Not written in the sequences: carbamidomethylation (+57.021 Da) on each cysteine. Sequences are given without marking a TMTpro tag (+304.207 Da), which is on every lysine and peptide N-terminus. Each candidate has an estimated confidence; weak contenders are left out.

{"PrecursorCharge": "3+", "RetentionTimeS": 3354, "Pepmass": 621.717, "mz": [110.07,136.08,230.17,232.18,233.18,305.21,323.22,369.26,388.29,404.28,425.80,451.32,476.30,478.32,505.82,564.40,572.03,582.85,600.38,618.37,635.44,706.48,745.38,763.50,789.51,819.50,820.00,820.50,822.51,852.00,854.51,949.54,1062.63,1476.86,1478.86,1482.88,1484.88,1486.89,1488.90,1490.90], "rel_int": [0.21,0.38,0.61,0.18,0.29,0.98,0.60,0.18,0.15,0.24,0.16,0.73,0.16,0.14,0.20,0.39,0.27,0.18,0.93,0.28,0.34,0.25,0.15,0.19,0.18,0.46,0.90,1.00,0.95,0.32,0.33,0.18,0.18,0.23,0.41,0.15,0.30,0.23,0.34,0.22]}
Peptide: KLCM[+15.9949]AALK 0.99
Share of listed intensity explained: 32% | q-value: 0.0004 | Neutral mass: 1862.129 Da
Fragment assignments: [(305.21, "whole tag"), (369.26, "b1++"), (425.80, "b2++"), (451.32, "y1+"), (505.82, "b3++"), (564.40, "y2+"), (600.38, "parent-CH4SO+++"), (635.44, "y3+"), (706.48, "y4+"), (789.51, "y5-CH4SO+"), (949.54, "y6-CH4SO+"), (1062.63, "y7-CH4SO+")]

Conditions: Taxon: Homo sapiens. The proteins had been digested by trypsin. Fragment spectra were generated by HCD and measured on Orbitrap Exploris 480.